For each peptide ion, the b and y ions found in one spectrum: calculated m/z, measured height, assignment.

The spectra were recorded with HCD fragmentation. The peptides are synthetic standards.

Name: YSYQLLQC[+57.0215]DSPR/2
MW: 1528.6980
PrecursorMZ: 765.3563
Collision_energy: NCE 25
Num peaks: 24
175.119 6 y1
251.103 14 b2
272.172 20 y2
359.204 23 y3
414.166 4 b3
474.231 16 y4
494.748 1 y8++
542.225 19 b4
558.777 8 y9++
634.261 44 y5
640.309 29 y10++
655.309 19 b5
683.825 5 y11++
762.320 82 y6
768.393 13 b6
875.404 100 y7
896.451 6 b7
988.488 76 y8
1056.482 2 b8
1116.547 34 y9
1171.509 5 b9
1258.541 3 b10
1279.610 13 y10
1366.642 6 y11

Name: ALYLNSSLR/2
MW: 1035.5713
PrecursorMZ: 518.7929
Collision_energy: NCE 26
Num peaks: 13
175.119 2 y1
185.128 29 b2
288.203 1 y2
348.192 30 b3
375.235 5 y3
426.732 38 y7++
461.276 4 b4
462.267 15 y4
483.274 4 y8++
576.310 74 y5
689.394 62 y6
852.457 100 y7
965.541 1 y8

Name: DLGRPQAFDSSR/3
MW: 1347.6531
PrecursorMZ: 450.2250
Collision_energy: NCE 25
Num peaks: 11
229.118 5 b2
349.183 5 y3
369.698 1 b7++
454.217 2 y8++
464.210 7 y4
560.778 100 y10++
611.278 4 y5
617.320 2 y11++
682.315 2 y6
738.389 2 b7
907.427 2 y8

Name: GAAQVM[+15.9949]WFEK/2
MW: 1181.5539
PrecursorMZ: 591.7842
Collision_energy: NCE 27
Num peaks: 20
129.066 27 b2
147.113 20 y1
200.103 73 b3
276.155 17 y2
328.162 19 b4
378.673 1 y5++
423.224 21 y3
427.230 11 b5
428.207 3 y6++
492.236 15 y7++
527.755 35 y8++
563.273 3 y9++
574.265 16 b6
609.303 35 y4
756.339 74 y5
760.345 4 b7
855.407 100 y6
983.466 31 y7
1036.456 3 b9
1054.503 19 y8

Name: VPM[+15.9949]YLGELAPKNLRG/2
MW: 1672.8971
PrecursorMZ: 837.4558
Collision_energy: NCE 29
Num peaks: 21
197.128 6 b2
344.164 10 b3
459.267 3 y4
507.227 13 b4
527.804 3 y10++
584.346 6 y11++
620.311 19 b5
665.878 10 y12++
684.415 58 y6
739.395 16 y13++
755.452 39 y7
787.922 100 y14++
806.375 6 b7
868.536 29 y8
919.459 6 b8
990.496 6 b9
997.579 13 y9
1054.600 74 y10
1167.684 26 y11
1330.748 19 y12
1477.783 10 y13

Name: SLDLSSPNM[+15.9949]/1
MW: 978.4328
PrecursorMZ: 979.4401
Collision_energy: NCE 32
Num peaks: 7
166.053 4 y1
201.123 6 b2
280.096 23 y2
316.150 21 b3
377.149 100 y3
429.234 2 b4
464.181 19 y4

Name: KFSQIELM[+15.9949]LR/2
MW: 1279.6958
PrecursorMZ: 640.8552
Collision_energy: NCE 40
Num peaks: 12
175.119 100 y1
276.171 55 b2
288.203 35 y2
363.203 10 b3
435.238 10 y3
548.323 25 y4
677.365 35 y5
733.388 5 b6
790.449 25 y6
918.508 10 y7
1005.540 35 y8
1152.608 15 y9

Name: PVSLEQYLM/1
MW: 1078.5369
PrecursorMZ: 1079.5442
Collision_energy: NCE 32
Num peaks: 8
197.128 46 b2
263.142 7 y2
284.160 100 b3
397.245 42 b4
526.287 94 b5
654.346 80 b6
817.409 61 b7
930.493 12 b8

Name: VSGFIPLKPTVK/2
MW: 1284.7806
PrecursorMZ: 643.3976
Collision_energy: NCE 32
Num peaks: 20
147.113 6 y1
187.108 10 b2
244.129 11 b3
246.181 4 y2
347.229 2 y3
391.198 21 b4
391.760 17 y7++
444.282 53 y4
448.302 4 y8++
504.282 4 b5
550.347 3 y10++
572.377 10 y5
593.863 6 y11++
685.461 4 y6
782.513 100 y7
895.598 11 y8
1040.614 1 b10
1042.666 1 y9
1099.687 5 y10
1186.719 3 y11

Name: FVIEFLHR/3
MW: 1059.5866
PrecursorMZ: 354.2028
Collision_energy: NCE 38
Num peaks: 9
156.593 9 y2++
175.119 100 y1
247.144 12 b2
286.669 6 y4++
312.178 52 y2
425.262 36 y3
572.330 78 y4
701.373 82 y5
814.457 10 y6

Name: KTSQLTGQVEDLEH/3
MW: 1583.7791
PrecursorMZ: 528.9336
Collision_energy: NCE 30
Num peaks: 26
156.077 65 y1
230.150 4 b2
279.666 3 b5++
285.119 23 y2
317.182 2 b3
321.640 1 y5++
330.190 19 b6++
358.701 5 b7++
371.174 11 y6++
398.203 22 y3
422.730 8 b8++
435.204 2 y7++
445.241 29 b4
472.264 4 b9++
513.230 43 y4
514.238 11 y9++
558.325 44 b5
642.273 100 y5
659.372 32 b6
716.394 17 b7
741.341 61 y6
844.452 59 b8
869.400 4 y7
926.421 14 y8
943.521 7 b9
1027.469 3 y9

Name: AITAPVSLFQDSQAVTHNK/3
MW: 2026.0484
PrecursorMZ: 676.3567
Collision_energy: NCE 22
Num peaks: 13
185.128 28 b2
261.156 1 y2
286.176 13 b3
357.213 8 b4
499.262 4 y4
598.331 1 y5
737.868 5 y13++
787.402 3 y14++
835.928 100 y15++
871.447 20 y16++
884.458 2 y8
921.971 95 y17++
1274.612 1 y11